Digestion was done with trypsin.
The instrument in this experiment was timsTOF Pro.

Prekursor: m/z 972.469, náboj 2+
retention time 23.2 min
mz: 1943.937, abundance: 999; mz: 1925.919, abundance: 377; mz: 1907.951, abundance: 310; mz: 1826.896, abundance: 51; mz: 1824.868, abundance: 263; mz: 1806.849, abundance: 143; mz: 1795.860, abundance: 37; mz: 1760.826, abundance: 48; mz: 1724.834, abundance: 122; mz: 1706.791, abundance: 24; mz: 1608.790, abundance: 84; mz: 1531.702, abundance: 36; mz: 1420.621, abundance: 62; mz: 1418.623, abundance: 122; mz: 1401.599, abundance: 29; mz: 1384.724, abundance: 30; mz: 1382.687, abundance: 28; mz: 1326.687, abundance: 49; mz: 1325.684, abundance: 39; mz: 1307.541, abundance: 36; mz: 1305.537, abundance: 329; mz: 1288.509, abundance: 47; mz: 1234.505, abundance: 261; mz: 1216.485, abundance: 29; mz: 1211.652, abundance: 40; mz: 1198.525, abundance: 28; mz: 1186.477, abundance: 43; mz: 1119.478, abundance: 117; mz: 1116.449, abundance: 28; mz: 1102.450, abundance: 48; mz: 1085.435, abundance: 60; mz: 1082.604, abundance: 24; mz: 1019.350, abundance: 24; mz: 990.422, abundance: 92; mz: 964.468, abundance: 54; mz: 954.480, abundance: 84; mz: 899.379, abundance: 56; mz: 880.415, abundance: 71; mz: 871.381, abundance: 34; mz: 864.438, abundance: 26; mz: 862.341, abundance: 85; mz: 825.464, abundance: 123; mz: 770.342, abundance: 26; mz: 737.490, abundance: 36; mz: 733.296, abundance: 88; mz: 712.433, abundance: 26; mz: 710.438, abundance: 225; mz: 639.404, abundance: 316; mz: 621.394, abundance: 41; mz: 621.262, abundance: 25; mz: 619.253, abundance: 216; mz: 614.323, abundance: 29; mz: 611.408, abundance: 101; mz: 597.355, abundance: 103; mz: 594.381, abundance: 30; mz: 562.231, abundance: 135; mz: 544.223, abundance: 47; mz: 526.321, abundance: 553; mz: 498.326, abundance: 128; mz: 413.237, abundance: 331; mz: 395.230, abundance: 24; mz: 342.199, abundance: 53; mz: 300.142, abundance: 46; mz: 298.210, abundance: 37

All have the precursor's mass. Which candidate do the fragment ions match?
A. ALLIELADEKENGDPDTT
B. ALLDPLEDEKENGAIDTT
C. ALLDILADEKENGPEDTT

C
Count the b and y ions that match: 4 for A, 6 for B and 22 for C.

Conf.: 99%
Annotation: y5 562.231 | y6 619.253 | y7 733.296 | y8 862.341 | y9 990.422 | y10 1119.478 | y11 1234.505 | y12 1305.537 | y13 1418.623 | y14 1531.702 | y16²⁺ 880.415 | b3 298.210 | b4 413.237 | b5 526.321 | b6 639.404 | b7 710.438 | b8 825.464 | b10 1082.604 | b11 1211.652 | b12 1325.684 | b13 1382.687 | b15 1608.790 | b17 1824.868 | y5-H2O 544.223 | y10-NH3 1102.450 | y11-H2O 1216.485 | y12-NH3 1288.509 | y13-NH3 1401.599 | b4-H2O 395.230 | b6-H2O 621.394 | b16-NH3 1706.791 | b17-H2O 1806.849 | a5 498.326 | a6 611.408 | p 1943.937 | int(LLD) 342.199 | b12 13C 1326.687